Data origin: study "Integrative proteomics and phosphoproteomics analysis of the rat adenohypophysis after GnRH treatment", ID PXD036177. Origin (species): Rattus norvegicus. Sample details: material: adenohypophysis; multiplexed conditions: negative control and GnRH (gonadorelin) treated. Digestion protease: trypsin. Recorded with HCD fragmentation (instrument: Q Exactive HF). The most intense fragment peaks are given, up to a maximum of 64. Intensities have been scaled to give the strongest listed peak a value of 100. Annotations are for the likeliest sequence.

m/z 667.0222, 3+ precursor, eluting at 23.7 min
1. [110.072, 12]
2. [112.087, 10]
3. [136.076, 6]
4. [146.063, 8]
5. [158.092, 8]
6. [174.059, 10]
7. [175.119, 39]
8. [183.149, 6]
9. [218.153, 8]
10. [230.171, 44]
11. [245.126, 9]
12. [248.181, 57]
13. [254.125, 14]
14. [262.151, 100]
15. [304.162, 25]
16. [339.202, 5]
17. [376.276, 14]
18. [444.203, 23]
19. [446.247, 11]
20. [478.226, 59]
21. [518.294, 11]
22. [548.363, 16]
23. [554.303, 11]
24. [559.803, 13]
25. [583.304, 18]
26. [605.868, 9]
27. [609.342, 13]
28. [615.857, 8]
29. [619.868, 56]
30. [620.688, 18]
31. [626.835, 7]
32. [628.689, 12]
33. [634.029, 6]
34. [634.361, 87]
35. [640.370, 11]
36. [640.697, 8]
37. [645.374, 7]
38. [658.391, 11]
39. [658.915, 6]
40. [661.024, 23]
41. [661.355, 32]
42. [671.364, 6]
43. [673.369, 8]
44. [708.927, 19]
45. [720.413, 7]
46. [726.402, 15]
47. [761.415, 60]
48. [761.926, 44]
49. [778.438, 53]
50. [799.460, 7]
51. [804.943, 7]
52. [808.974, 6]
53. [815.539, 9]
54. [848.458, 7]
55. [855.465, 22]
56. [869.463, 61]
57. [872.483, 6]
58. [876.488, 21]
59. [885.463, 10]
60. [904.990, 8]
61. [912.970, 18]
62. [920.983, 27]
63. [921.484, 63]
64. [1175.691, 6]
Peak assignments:
112.09 immonium R-NH3
146.06 a1
158.09 y1-NH3
174.06 b1
175.12 y1
230.17 whole tag
245.13 y2-NH3
262.15 y2
339.20 PIQ internal
444.20 b3
478.23 y4
559.80 y8^2
609.34 y9^2
619.87 b8^2
661.02 prec-H2O^3
661.36 prec-NH3^3
673.37 y10^2
778.44 y12^2
804.94 b12^2
869.46 b13^2
904.99 y14-NH3^2
912.97 b14^2
Best candidate: (ac)-MNRPIQVK(tmt)PADSESR [fairly confident, 90%]
Molecular formula: C81[13C]4H144N25[15N]O27S
Calculated mass: 1998.0519 Da
Mass error: -3.6 ppm
Backbone bonds with an ion: 10 of 14
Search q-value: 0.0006
Order not shown by the fragments: N2-R3, P4-I5, P9-D11